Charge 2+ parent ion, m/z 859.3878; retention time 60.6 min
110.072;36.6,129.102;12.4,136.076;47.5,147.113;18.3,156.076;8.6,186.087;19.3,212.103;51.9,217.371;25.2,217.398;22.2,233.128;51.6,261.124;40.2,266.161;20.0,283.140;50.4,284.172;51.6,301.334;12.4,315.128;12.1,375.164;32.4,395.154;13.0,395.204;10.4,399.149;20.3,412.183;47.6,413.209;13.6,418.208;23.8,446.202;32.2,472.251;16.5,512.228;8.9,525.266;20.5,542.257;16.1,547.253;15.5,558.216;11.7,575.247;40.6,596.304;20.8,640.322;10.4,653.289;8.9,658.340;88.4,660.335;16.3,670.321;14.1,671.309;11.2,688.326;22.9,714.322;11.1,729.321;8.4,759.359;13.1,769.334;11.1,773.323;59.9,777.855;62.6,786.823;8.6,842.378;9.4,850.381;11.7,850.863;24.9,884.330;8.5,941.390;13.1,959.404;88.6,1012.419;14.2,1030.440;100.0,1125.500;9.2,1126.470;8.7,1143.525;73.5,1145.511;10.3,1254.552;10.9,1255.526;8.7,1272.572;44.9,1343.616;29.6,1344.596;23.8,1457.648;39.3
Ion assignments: y1 at 147.11, y2 at 284.17, y3 at 413.21, y4 at 542.26, y5 at 670.32, y6 at 773.32, y7 at 959.40, y8 at 1030.44, y9 at 1143.53, y10 at 1272.57, y11 at 1343.62, y12 at 1457.65, y12++ at 729.32, y13++ at 777.86, b2 at 261.12, b3 at 375.16, b4 at 446.20, b5 at 575.25, b6 at 688.33, b7 at 759.36, y1-H2O at 129.10, y2-H2O at 266.16, y3-H2O at 395.20, y5-NH3 at 653.29, y7-H2O at 941.39, y8-H2O at 1012.42, y9-H2O at 1125.50, y10-H2O at 1254.55, y10-NH3 at 1255.53, y13-NH3++ at 769.33, b5-NH3 at 558.22, b6-NH3 at 671.31, a2 at 233.13, a4 at 418.21, a5 at 547.25, a6 at 660.34, prec-H2O++ at 850.38, prec-NH3++ at 850.86, internal-NA at 186.09, internal-PN at 212.10, internal-PNA at 283.14, internal-NAE at 315.13, internal-PNAE at 412.18, internal-PNAEL at 525.27, internal-PNAELA at 596.30, Imm-H at 110.07, Imm-Y at 136.08
Best match: YPNAELAWCQEEHK
Match confidence: almost certain, 99%
Mods: none; Calculated monoisotopic mass: 1716.7566 Da; Share of listed intensity explained: 82%; Bonds covered: 13 of 13; Protein match: 2-oxoglutarate dehydrogenase complex component E1 (Ogdh, Q60597); Protein positions: 948-961; Measured neutral mass: 1716.761 Da; Order not shown by the fragments: none

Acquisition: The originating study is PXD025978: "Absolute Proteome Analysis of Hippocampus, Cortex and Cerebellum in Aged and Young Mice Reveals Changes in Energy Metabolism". Source species: Mus musculus. Conditions of this sample: strain: C57BL/10J; extract: SDS lysate, MED FASP LysC and trypsin digest. Digestion of the proteins employed trypsin. Setup: Q Exactive HF, HCD.